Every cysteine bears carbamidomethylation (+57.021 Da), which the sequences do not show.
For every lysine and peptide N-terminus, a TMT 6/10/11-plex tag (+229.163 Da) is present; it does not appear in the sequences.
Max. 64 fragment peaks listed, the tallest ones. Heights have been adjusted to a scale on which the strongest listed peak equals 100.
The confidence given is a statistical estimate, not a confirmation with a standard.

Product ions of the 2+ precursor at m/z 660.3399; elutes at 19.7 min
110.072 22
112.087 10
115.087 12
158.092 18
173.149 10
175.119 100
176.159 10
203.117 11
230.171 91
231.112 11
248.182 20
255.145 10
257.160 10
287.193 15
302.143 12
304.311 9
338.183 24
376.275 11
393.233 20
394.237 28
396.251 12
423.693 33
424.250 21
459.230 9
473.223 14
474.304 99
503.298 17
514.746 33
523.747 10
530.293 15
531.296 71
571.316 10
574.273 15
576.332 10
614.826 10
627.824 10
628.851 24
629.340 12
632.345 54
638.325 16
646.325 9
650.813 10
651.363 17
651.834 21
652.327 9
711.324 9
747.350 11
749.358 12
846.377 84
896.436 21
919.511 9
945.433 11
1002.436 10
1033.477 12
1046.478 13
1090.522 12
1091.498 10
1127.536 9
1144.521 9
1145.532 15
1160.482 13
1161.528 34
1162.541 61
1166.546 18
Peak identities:
* 175.119 = y1 +R
* 474.304 = y4 +VTV
* 749.358 = y6 +CD
* 896.436 = y7 +F
* 1033.477 = y8 +H
* 287.193 = b1 +G
* 424.250 = b2 +H
* 571.316 = b3 +F
* 846.377 = b5 +CD
* 423.693 = b5++
* 945.433 = b6 +V
* 473.223 = b6++
* 1046.478 = b7 +T
* 523.747 = b7++
* 158.092 = y1-NH3
* 257.160 = y2-NH3
* 514.746 = b7-H2O++
* 1127.536 = b8-H2O
* 396.251 = a2
* 651.834 = prec-NH3++
* 110.072 = imm(H)
* 112.087 = imm(R-NH3)
* 230.171 = whole tag
Best hit: GHFCDVTVR (confident, 99%)
Formula: C54[13C]4H91N16[15N]O16S
Theoretical neutral mass: 1318.6655 Da
Mass error: -0.2 ppm
Share of listed intensity explained: 49%
Bond coverage: 7 of 8
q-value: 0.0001
Residues the ladder does not order: C4-D5

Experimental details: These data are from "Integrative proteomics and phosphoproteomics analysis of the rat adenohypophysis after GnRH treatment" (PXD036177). Taxonomy: Rattus norvegicus. Recorded for this sample: material: adenohypophysis; multiplexed conditions: negative control and GnRH (gonadorelin) treated. Proteins were subjected to digestion with trypsin. Fragmentation by HCD; spectra measured on Q Exactive HF.